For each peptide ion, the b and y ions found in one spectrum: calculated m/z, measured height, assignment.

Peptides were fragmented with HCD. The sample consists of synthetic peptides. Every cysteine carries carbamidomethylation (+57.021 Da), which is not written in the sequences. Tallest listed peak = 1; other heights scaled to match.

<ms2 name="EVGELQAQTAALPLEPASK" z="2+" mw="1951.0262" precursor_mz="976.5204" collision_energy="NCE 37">
<mz_values>147.113 229.118 234.145 286.140 305.182 402.235 415.182 528.266 531.277 644.361 656.325 727.362 741.414 854.498 925.535 996.572 1097.620 1296.716</mz_values>
<intensity_values>0.06 0.06 0.21 0.08 0.07 1.00 0.06 0.02 0.10 0.02 0.03 0.02 0.63 0.10 0.06 0.06 0.07 0.04</intensity_values>
<ann>"y(1)" "b(2)" "y(2)" "b(3)" "y(3)" "y(4)" "b(4)" "b(5)" "y(5)" "y(6)" "b(6)" "b(7)" "y(7)" "y(8)" "y(9)" "y(10)" "y(11)" "y(13)"</ann>
</ms2>

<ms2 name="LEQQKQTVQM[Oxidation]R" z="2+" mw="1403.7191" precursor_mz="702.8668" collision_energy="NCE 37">
<mz_values>175.119 243.134 322.154 371.193 450.213 453.745 499.251 549.281 627.346 646.325 650.329 755.405 778.388 856.452 906.483 955.521 1034.541 1162.600</mz_values>
<intensity_values>0.44 0.97 0.19 0.81 0.44 0.19 0.25 0.38 0.06 0.22 0.84 0.22 1.00 0.06 0.78 0.16 0.28 0.06</intensity_values>
<ann>"y(1)" "b(2)" "y(2)" "b(3)" "y(3)" "y(7)++" "b(4)" "y(4)" "b(5)" "y(10)++" "y(5)" "b(6)" "y(6)" "b(7)" "y(7)" "b(8)" "y(8)" "y(9)"</ann>
</ms2>

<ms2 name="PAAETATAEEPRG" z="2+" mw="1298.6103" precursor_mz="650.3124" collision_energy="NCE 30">
<mz_values>169.097 240.134 329.193 369.177 458.236 470.225 541.262 587.278 612.796 642.309 658.315 713.346 759.363 830.400 842.389 931.448 971.432 1060.491 1131.528 1202.565</mz_values>
<intensity_values>0.85 0.61 0.63 0.68 0.20 0.22 0.17 0.27 0.03 0.09 0.43 0.04 0.88 0.81 0.05 1.00 0.07 0.53 0.87 0.38</intensity_values>
<ann>"b(2)" "b(3)" "y(3)" "b(4)" "y(4)" "b(5)" "b(6)" "y(5)" "b(12)++" "b(7)" "y(6)" "b(8)" "y(7)" "y(8)" "b(9)" "y(9)" "b(10)" "y(10)" "y(11)" "y(12)"</ann>
</ms2>

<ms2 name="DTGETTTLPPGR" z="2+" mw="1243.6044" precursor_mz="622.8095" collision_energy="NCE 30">
<mz_values>175.119 217.082 274.103 329.193 403.146 426.246 504.194 539.330 640.378 741.425 819.373 842.473 971.516 1028.537</mz_values>
<intensity_values>0.02 0.08 0.03 0.07 0.06 1.00 0.05 0.15 0.22 0.20 0.03 0.26 0.03 0.10</intensity_values>
<ann>"y(1)" "b(2)" "b(3)" "y(3)" "b(4)" "y(4)" "b(5)" "y(5)" "y(6)" "y(7)" "b(8)" "y(8)" "y(9)" "y(10)"</ann>
</ms2>

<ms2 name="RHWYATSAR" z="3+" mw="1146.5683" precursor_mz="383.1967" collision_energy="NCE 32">
<mz_values>147.587 175.119 217.622 240.627 246.156 294.167 322.159 333.188 357.677 434.236 480.247 505.273 643.310 668.336 714.347 854.416</mz_values>
<intensity_values>0.09 0.83 0.03 0.37 0.31 1.00 0.15 0.37 0.04 0.72 0.60 0.93 0.10 0.31 0.03 0.02</intensity_values>
<ann>"b(2)++" "y(1)" "y(4)++" "b(3)++" "y(2)" "b(2)" "b(4)++" "y(3)" "b(5)++" "y(4)" "b(3)" "y(5)" "b(4)" "y(6)" "b(5)" "y(7)"</ann>
</ms2>

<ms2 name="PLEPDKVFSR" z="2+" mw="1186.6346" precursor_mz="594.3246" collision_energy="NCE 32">
<mz_values>175.119 211.144 262.151 318.695 340.187 409.219 424.735 489.256 508.288 545.798 552.266 636.383 751.410 848.462 977.505 1090.589</mz_values>
<intensity_values>0.08 0.47 0.04 0.01 0.32 0.06 0.19 0.08 0.06 0.06 0.01 0.23 0.06 1.00 0.29 0.11</intensity_values>
<ann>"y(1)" "b(2)" "y(2)" "y(5)++" "b(3)" "y(3)" "y(7)++" "y(8)++" "y(4)" "y(9)++" "b(5)" "y(5)" "y(6)" "y(7)" "y(8)" "y(9)"</ann>
</ms2>

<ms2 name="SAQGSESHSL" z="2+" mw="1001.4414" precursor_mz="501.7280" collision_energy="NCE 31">
<mz_values>110.071 159.076 219.134 356.193 443.225 659.299 716.321 844.380</mz_values>
<intensity_values>0.28 0.49 0.26 0.35 0.34 0.29 1.00 0.30</intensity_values>
<ann>"immonium H" "b(2)" "y(2)" "y(3)" "y(4)" "y(6)" "y(7)" "y(8)"</ann>
</ms2>

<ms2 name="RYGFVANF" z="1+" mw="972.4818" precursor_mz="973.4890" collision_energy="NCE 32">
<mz_values>280.129 320.172 524.262 623.330 694.367 808.410</mz_values>
<intensity_values>0.29 0.43 0.28 0.23 0.67 1.00</intensity_values>
<ann>"y(2)" "b(2)" "b(4)" "b(5)" "b(6)" "b(7)"</ann>
</ms2>